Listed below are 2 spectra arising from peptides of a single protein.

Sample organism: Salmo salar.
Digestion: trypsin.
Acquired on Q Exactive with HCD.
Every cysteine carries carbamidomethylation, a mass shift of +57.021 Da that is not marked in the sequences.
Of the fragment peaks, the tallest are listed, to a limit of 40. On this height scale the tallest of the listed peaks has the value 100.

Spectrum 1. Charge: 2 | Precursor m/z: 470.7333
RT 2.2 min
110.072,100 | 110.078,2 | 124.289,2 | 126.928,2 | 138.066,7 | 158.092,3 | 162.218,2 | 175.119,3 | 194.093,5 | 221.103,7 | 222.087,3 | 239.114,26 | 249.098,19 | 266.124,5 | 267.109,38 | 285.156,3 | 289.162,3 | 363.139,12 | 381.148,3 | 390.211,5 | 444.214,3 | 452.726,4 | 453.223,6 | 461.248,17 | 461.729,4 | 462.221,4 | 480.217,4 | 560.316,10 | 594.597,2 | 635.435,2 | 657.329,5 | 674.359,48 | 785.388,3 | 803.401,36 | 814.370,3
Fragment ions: Imm-H 110.072; y1-NH3 158.092; y1 175.119; a2 239.114; b2-H2O 249.098; b2 267.109; NVA internal 285.156; y3 289.162; b3-H2O 363.139; b3 381.148; y4 390.211; y5 461.248; precursor-H2O(2+) 461.729; precursor-NH3(2+) 462.221; b4 480.217; y6 560.316; y7-NH3 657.329; y7 674.359; y8-H2O 785.388; y8 803.401
Sequence: HENVATGGR (99%)

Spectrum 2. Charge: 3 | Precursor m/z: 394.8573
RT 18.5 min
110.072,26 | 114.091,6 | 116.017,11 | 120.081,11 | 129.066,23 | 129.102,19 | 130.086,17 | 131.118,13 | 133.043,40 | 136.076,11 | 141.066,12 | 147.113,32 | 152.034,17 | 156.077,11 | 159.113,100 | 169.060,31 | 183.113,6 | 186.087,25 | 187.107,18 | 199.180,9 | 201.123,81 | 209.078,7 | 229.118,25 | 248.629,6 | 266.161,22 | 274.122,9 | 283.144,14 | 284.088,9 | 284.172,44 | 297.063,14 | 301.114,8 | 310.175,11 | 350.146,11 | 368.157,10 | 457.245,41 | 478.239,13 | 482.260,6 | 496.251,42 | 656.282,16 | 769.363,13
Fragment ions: Imm-H 110.072; y1-H2O 129.102; y1-NH3 130.086; Imm-C(cam) 133.043; y1 147.113; b2-NH3 169.060; b2 186.087; y4(2+) 248.629; y2-H2O 266.161; b3-NH3 284.088; y2 284.172; b3 301.114; PDH internal 350.146; y4-H2O 478.239; y4 496.251; y5 656.282; y6 769.363
Sequence: GQDILCPDHK (99%)

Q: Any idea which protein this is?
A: Uncharacterized protein isoform X1 (LOC106605344, A0A1S3RWS0).

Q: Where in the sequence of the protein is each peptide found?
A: GQDILCPDHK (346-355), HENVATGGR (358-366).

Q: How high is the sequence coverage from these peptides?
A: 4% coverage, from 19 of 530 residues.